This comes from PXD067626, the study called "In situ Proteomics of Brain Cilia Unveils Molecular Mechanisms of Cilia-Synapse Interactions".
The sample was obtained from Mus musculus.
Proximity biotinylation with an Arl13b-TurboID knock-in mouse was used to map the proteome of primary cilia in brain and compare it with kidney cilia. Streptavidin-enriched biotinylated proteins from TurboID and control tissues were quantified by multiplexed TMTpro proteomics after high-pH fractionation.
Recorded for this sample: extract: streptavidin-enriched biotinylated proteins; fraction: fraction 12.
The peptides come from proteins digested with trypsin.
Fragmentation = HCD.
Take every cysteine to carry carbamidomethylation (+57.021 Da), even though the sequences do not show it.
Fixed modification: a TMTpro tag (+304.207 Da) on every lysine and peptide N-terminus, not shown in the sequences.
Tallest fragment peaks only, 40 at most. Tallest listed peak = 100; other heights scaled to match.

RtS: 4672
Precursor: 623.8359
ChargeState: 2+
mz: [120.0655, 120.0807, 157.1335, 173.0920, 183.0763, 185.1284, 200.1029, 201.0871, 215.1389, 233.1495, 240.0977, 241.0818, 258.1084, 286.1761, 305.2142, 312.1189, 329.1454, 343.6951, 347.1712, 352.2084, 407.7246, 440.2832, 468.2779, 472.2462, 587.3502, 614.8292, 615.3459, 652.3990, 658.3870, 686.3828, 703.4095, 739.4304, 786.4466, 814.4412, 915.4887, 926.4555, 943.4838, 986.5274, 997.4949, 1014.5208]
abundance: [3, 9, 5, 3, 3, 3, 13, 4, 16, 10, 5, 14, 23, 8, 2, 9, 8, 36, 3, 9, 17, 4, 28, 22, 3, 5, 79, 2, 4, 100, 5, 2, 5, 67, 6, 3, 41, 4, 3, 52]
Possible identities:
1. YFAQEALT | 0.99
Mods: only the fixed ones
Molecular formula: C52[13C]7H88N10[15N]2O17
Explained intensity: 82%
Cleavages seen: 7 of 7
From protein: Serine/threonine-protein phosphatase 2A 65 kDa regulatory subunit A alpha isoform (Ppp2r1a, Q76MZ3)
Protein's organism: Mus musculus
Precursor neutral mass: 1245.657 Da
Stretches of unproven order: none
Labelled peaks: 120.0655 y1, 120.0807 imm(F), 157.1335 int. AL-CO, 173.0920 int. EA-CO, 183.0763 int. EA-H2O, 185.1284 int. AL, 200.1029 int. AQ, 201.0871 int. EA, 215.1389 y2-H2O, 233.1495 y2, 240.0977 int. QE-H2O, 258.1084 int. QE, 286.1761 y3-H2O, 305.2142 cleaved tag, 329.1454 int. AQE, 347.1712 int. FAQ, 440.2832 a1, 468.2779 b1, 587.3502 a2, 614.8292 prec-H2O++, 615.3459 b2, 658.3870 a3, 686.3828 b3, 786.4466 a4, 814.4412 b4, 915.4887 a5, 926.4555 b5-NH3, 943.4838 b5, 986.5274 a6, 997.4949 b6-NH3, 1014.5208 b6